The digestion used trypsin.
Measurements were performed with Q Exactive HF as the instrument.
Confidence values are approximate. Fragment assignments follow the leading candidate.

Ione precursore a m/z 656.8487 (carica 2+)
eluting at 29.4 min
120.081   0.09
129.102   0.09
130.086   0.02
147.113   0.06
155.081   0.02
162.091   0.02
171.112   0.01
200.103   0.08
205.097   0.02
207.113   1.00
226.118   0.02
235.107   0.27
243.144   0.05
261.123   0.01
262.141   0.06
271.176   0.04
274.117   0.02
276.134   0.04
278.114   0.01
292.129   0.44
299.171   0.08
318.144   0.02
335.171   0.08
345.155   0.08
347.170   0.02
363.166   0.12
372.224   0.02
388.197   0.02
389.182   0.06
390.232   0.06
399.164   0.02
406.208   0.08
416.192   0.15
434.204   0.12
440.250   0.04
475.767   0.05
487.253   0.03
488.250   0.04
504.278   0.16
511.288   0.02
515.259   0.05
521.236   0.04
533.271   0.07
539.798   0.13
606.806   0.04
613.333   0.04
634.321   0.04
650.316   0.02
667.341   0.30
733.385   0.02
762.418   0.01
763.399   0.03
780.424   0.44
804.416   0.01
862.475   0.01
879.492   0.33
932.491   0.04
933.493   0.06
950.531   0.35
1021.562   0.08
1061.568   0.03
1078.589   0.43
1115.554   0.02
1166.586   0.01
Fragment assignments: y1 at 147.113; y2 at 262.141; y3 at 390.232; y4 at 504.278; y5 at 667.341; y6 at 780.424; y7 at 879.492; y7^2+ at 440.250; y8 at 950.531; y8^2+ at 475.767; y9 at 1021.562; y9^2+ at 511.288; y10 at 1078.589; y10^2+ at 539.798; y11^2+ at 613.333; b2 at 235.107; b3 at 292.129; b4 at 363.166; b5 at 434.204; b6 at 533.271; b11 at 1166.586; y1-H2O at 129.102; y1-NH3 at 130.086; y3-H2O at 372.224; y4-NH3 at 487.253; y5-NH3 at 650.316; y6-H2O at 762.418; y6-NH3 at 763.399; y10-NH3 at 1061.568; b3-H2O at 274.117; b4-H2O at 345.155; b5-H2O at 416.192; b6-H2O at 515.259; a2 at 207.113; a4 at 335.171; a5 at 406.208; internal-AV at 171.112; internal-GAA at 200.103; internal-FG at 205.097; internal-NK at 243.144; internal-FGA at 276.134; internal-YN at 278.114; internal-GAAV at 299.171; internal-FGAA at 347.170; internal-YNKD at 521.236; imm F at 120.081
Ranking:
  SFGAAVIYNKDK: 99%
Theoretical neutral mass: 1311.6823 Da | Explained intensity: 92% | Backbone bonds with an ion: 11 of 11 | Measured neutral mass: 1311.683 Da